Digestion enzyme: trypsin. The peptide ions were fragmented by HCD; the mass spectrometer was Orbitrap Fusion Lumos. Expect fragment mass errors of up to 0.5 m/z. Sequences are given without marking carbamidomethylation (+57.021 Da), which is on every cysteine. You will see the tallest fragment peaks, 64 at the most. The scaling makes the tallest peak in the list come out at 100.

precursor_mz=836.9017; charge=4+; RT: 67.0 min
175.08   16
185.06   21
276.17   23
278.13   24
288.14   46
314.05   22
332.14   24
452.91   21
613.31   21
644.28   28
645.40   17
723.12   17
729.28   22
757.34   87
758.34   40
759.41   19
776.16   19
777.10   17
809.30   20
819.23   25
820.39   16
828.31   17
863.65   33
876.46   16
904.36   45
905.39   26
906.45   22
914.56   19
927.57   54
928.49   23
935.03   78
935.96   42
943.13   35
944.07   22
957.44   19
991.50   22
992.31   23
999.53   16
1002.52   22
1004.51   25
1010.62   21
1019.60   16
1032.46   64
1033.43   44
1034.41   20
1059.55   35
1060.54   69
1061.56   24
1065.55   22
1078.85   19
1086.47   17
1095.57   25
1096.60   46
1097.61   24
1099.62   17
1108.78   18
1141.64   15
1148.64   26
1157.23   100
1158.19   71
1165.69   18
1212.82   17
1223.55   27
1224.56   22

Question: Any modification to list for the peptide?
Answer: No reportable modification.

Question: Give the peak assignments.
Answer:
| m/z | ion |
|---|---|
| 1157.23 | y21++ |
| 757.34 | b6 |
| 935.03 | y17++ |
| 1032.46 | b8 |
| 904.36 | b7 |
| 1033.43 | b8 M+1 |
| 758.34 | b6 M+1 |
| 863.65 | y23+++ |
| 644.28 | b5 |
| 1223.55 | y10 |
| 905.39 | b7 M+1 |
| 278.13 | y2 |
| 991.50 | y18++ |
| 1224.56 | y10 M+1 |
| 452.91 | b7++ |
| 957.44 | y8 |
| 1108.78 | y20++ |
| 1099.62 | y20-H2O++ |
| 1086.47 | y9 |
| 876.46 | a7 |

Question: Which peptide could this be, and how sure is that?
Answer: RCPETLFQPSFIGMESAGIHETTYNSIMK (high, 99%)

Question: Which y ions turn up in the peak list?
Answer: y2, y8, y9, y10, y17, y18, y20, y21 and y23.

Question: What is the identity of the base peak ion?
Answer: The peak at m/z 1157.23 belongs to y21++, i.e. the last 21 residues (PSFIGMESAGIHETTYNSIMK), charge 2+.

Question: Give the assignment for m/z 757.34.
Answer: m/z 757.34 corresponds to b6, i.e. the first 6 residues (RCPETL), charge 1+.